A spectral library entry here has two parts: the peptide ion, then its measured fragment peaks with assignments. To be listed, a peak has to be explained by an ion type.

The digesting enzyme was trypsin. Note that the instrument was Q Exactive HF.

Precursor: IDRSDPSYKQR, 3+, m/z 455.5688
136.08/563 [Y immonium]
158.09/95 [y1-NH3]
175.12/789 [y1]
286.15/110 [y2-NH3]
303.18/208 [y2]
359.17/185 [internal-DRS]
385.22/113 [b3]
389.72/108 [y6++]
431.27/327 [y3]
472.25/92 [b4]
474.19/144 [internal-DRSD]
587.28/999 [b5]
594.34/361 [y4]
663.36/111 [y5-H2O]
681.37/573 [y5]
Est. probability: 99%

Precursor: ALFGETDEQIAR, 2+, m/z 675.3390
120.08/999 [F immonium]
157.13/334 [a2]
158.09/106 [y1-NH3]
175.12/230 [y1]
185.13/180 [b2]
205.10/117 [internal-FG]
246.16/97 [y2]
616.34/182 [y5]
731.37/210 [y6]
832.42/219 [y7]
961.46/149 [y8]
1018.49/372 [y9]
1165.54/162 [y10]
Est. probability: 99%

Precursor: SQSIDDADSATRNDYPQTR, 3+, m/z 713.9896
136.08/299 [Y immonium]
158.09/89 [y1-NH3]
173.09/108 [internal-AT]
173.13/335 [internal-SI-CO]
175.12/320 [y1]
187.07/82 [internal-DA]
199.07/155 [b2-NH3]
201.12/89 [internal-SI]
216.10/901 [b2]
226.12/189 [internal-PQ]
285.12/425 [b3-H2O]
303.13/258 [b3]
501.28/358 [y4]
654.82/157 [y11++]
664.34/999 [y5]
747.85/112 [y13++]
805.37/167 [y14++]
862.88/115 [y15++]
919.41/107 [y16++]
962.93/173 [y17++]
Est. probability: 99%